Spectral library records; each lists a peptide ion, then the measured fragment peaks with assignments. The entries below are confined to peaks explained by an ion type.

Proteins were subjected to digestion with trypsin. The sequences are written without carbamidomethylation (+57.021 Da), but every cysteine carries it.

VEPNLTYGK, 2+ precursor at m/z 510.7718
136.079 38 Imm-Y
201.122 100 a2+
204.137 67 y2+
229.118 57 b2+
325.190 69 internal PNL
367.193 78 y3+
396.718 30 y7++
468.250 47 y4+
563.313 10 y5-H2O+
678.340 13 y6-NH3+
695.367 52 y6+
792.438 56 y7+
Posterior probability: 0.99

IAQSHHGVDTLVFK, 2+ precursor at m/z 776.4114
185.131 40 b2+
294.157 50 internal HGV
294.187 100 y2+
393.254 58 y3+
473.227 63 b9++
514.739 50 b10-H2O++
519.269 30 b5-H2O+
674.326 60 b6+
694.370 40 b13-H2O++
722.413 65 y6+
812.408 33 b8-H2O+
830.426 73 b8+
878.492 40 y8+
1046.513 90 b10+
1152.606 50 y10+
1159.566 83 b11+
1258.639 40 b12+
Posterior probability: 0.99